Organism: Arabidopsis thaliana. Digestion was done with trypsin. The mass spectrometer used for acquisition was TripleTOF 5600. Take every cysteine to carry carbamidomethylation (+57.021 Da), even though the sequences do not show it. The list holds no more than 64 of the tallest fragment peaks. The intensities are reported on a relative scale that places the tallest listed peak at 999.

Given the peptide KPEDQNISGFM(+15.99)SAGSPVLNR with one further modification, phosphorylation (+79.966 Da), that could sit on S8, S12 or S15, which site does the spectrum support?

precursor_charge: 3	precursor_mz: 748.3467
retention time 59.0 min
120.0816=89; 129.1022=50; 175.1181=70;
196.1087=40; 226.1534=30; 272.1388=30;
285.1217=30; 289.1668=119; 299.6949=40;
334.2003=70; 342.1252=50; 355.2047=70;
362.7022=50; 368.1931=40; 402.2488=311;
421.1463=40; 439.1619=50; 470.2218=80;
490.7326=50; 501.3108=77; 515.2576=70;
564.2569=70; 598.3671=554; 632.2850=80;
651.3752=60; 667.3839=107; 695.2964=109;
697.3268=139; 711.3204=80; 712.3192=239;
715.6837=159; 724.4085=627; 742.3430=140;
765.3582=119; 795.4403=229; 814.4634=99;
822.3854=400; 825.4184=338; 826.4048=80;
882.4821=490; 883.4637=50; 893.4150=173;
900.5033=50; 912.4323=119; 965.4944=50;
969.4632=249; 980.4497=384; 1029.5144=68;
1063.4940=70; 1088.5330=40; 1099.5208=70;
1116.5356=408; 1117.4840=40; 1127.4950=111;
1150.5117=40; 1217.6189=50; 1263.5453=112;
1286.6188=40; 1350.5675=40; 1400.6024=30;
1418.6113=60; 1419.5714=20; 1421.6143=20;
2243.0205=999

Site: S15. Peptide: KPEDQNISGFM(+15.99)SAGS(+79.97)PVLNR. Ion evidence (y6 at 765.3582, y7 at 822.3854 and y8 at 893.4150) fits S15, not S12. There is a fit between y7 at 822.3854, y9 at 980.4497 and b10 at 1116.5356 and S15, and none between y7 at 822.3854, y9 at 980.4497 and b10 at 1116.5356 and S8.

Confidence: 0.99
Labelled peaks: 175.1181 y1; 289.1668 y2; 402.2488 y3; 501.3108 y4; 598.3671 y5; 765.3582 y6; 822.3854 y7; 893.4150 y8; 980.4497 y9; 490.7326 y9^2; 1127.4950 y10; 564.2569 y10^2; 1418.6113 y13; 226.1534 b2; 470.2218 b4; 712.3192 b6; 825.4184 b7; 912.4323 b8; 969.4632 b9; 1116.5356 b10; 1263.5453 b11; 632.2850 b11^2; 1421.6143 b13; 711.3204 b13^2; 272.1388 y2-NH3; 667.3839 y6-H3PO4; 334.2003 y6-H3PO4^2; 724.4085 y7-H3PO4; 362.7022 y7-H3PO4^2; 795.4403 y8-H3PO4; 882.4821 y9-H3PO4; 1029.5144 y10-H3PO4; 1063.4940 y10-CH4SO; 515.2576 y10-H3PO4^2; 1400.6024 y13-H2O; 695.2964 b6-NH3; 1099.5208 b10-NH3; 1088.5330 a10; 715.6837 precursor-H3PO4^3; 742.3430 precursor-H2O^3; 2243.0205 precursor; 421.1463 internal-GS(+79.97)PV; 439.1619 internal-SGFM(+15.99); 120.0816 immonium F